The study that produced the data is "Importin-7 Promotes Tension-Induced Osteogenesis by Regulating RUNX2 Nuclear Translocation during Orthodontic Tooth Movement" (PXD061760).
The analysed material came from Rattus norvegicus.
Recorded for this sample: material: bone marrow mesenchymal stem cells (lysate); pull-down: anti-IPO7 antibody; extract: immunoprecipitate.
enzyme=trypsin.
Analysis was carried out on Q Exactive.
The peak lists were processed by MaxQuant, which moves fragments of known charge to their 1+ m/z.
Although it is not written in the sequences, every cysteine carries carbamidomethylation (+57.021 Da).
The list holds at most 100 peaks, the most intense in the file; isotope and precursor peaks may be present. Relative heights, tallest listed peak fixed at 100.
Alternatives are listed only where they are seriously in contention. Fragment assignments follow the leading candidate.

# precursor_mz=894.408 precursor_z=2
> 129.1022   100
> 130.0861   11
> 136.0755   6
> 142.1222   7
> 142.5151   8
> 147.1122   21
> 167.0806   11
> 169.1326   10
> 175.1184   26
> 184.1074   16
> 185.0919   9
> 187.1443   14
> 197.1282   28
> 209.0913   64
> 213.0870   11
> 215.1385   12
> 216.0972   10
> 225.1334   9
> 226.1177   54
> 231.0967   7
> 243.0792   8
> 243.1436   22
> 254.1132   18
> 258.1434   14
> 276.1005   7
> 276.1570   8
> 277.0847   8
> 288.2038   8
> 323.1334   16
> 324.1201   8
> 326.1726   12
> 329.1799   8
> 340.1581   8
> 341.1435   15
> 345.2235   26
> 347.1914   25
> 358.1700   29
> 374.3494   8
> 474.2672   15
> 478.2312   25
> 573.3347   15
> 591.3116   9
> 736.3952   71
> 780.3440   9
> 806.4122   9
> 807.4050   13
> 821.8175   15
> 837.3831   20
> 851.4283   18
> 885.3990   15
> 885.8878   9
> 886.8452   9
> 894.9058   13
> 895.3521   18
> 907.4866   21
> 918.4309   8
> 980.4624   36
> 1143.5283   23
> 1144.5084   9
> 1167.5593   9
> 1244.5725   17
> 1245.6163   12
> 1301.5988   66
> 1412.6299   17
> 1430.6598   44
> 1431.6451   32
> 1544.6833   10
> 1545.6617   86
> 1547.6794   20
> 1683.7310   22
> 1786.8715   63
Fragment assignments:
ion	m/z
y1 +R	175.1184
y2 +L	288.2038
y3 +G	345.2235
y4 +E	474.2672
y5 +V	573.3347
y6 +Y	736.3952
y7 +D	851.4283
y8 +E	980.4624
y9 +Y	1143.5283
y10 +T	1244.5725
y11 +G	1301.5988
y12 +Q[+0.9840]	1430.6598
y13 +D	1545.6617
y14 2+ +K	837.3831
b2 +NK	243.1436
b3 +D	358.1700
y12-H2O	1412.6299
b2-H2O	225.1334
b2-NH3	226.1177
b3-H2O	340.1581
b3-NH3	341.1435
parent-H2O 2+	885.3990
parent-NH3 2+	885.8878
imm Y	136.0755
ID: NKDQ[+0.9840]GTYEDYVEGLR (0.99)
Modifications: deamidation on Q4
Calculated monoisotopic mass: 1786.8010 Da
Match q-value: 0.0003
Measured neutral mass: 1786.801 Da